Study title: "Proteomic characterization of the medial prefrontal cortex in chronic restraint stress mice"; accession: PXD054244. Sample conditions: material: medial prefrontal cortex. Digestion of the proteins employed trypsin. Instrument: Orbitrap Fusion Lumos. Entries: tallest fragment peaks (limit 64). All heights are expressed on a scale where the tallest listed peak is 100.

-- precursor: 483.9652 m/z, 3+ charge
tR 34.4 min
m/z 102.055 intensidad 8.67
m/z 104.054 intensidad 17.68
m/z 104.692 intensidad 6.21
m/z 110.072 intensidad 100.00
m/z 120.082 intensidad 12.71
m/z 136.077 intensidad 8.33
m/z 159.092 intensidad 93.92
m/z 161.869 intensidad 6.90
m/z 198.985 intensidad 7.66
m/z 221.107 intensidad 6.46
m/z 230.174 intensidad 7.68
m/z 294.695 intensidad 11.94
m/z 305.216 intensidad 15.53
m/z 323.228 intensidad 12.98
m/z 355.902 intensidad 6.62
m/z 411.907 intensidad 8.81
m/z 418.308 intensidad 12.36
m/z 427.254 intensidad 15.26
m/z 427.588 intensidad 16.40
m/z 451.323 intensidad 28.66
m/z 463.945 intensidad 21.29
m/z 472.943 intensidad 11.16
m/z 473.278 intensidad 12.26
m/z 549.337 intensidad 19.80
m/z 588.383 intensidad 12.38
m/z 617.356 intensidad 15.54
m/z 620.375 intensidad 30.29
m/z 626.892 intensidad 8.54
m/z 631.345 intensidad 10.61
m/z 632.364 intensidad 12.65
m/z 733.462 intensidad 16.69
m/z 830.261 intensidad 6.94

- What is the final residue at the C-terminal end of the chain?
  K = lysine.

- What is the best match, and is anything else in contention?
  [TMTpro]-LMALEHK[TMTpro] - confident

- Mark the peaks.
  102.055 [imm(E)], 104.054 [imm(M)], 110.072 [imm(H)], 294.695 [y2^2+], 305.216 [tag ion], 451.323 [y1], 549.337 [b2], 588.383 [y2], 620.375 [b3], 733.462 [b4]

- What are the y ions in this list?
  y1 and y2.

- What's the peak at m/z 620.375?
  m/z 620.375 is assigned as b3, that is, the first 3 residues (LMA), charge 1+.